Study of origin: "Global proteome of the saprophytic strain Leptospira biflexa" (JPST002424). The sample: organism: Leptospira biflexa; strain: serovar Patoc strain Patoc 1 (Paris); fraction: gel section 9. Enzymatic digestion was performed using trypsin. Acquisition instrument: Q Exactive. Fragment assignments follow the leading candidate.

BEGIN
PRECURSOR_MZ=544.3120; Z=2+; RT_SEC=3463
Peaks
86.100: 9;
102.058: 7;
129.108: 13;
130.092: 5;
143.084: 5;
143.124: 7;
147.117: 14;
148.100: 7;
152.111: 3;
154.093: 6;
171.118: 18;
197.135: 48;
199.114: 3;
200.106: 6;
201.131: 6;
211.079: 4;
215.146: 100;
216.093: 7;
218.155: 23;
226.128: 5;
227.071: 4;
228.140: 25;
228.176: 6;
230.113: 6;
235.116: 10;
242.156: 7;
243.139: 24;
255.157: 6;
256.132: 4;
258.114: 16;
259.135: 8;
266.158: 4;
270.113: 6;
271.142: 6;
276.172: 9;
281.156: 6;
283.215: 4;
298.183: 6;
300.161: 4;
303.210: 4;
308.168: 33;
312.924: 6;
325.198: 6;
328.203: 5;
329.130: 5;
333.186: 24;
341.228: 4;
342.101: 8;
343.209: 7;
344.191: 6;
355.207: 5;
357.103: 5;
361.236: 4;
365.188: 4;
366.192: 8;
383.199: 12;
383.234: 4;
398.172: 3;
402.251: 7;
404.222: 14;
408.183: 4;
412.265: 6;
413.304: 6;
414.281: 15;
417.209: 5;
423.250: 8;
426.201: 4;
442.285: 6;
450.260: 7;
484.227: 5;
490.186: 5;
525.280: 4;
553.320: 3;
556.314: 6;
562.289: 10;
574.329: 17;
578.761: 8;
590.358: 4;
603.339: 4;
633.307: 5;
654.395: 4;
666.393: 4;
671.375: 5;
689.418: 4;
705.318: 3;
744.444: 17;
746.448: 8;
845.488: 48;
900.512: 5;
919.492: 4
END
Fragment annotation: 147.12 (y1); 218.16 (y2); 333.19 (y3); 404.22 (y4); 574.33 (y6); 744.44 (y8); 845.49 (y9); 423.25 (y9²⁺); 243.14 (b2); 344.19 (b3); 129.11 (y1-H2O); 130.09 (y1-NH3); 201.13 (y2-NH3); 556.31 (y6-H2O); 383.20 (b4-H2O); 553.32 (b6-H2O); 666.39 (b7-H2O); 102.06 (a1); 215.15 (a2); 228.14 (GLG internal); 242.16 (GLA internal); 258.11 (ADA internal); 300.16 (LAD internal); 341.23 (GLGL internal); 86.10 (Imm-L/I)
Assignment: EITGLGLADAK
Chance of being right: 99%
PTMs: none
Matched intensity: 48%
Cleavages seen: 7 of 10
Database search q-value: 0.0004
Measured neutral mass: 1086.609 Da